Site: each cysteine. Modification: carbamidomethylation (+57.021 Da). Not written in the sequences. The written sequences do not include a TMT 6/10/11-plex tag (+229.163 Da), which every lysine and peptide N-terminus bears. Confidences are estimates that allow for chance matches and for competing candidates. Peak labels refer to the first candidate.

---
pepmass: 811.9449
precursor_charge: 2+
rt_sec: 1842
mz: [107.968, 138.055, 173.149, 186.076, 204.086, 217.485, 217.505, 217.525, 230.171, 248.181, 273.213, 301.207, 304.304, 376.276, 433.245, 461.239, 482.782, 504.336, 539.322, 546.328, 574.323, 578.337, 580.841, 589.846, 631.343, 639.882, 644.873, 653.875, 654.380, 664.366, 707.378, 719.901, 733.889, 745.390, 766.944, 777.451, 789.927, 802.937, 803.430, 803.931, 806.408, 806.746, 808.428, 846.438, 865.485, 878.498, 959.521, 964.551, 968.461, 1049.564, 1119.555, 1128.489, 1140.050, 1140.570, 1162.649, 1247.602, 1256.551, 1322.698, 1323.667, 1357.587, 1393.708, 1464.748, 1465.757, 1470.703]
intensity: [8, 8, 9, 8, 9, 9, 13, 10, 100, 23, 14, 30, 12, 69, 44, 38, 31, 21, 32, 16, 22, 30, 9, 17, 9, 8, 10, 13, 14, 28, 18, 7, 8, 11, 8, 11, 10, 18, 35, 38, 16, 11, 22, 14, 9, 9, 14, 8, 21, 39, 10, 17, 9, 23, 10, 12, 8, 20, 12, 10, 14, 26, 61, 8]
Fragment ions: 230.171 cleaved tag, 273.213 a1, 301.207 b1, 376.276 y1, 433.245 a2, 461.239 b2, 504.336 y2, 546.328 a3, 574.323 b3, 631.343 b4, 664.366 y3, 745.390 b5, 777.451 y4, 802.937 precursor-18(2+), 803.430 precursor-17(2+), 803.931 precursor-17(2+)+i, 846.438 b6, 878.498 y5, 959.521 b7, 1049.564 y7, 1119.555 b8, 1162.649 y8, 1247.602 b9
Leading candidate: ACIGNTLCQK (confidence 0.99)
Mods: only the fixed ones
Formula: C62[13C]8H121N17[15N]2O20S2
Calculated monoisotopic mass: 1621.8686 Da
Explained intensity: 50%
Bonds covered: 9 of 9
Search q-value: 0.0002
Taxon: Rattus norvegicus
Observed mass: 1621.875 Da
Order not fixed by the main ion series: none

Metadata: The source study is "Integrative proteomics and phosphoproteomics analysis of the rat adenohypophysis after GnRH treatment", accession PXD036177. Species sampled: Rattus norvegicus. Recorded for this sample: material: adenohypophysis; multiplexed conditions: negative control and GnRH (gonadorelin) treated. The peptides result from digestion with trypsin. The peptide ions were fragmented by HCD; the mass spectrometer was Q Exactive HF.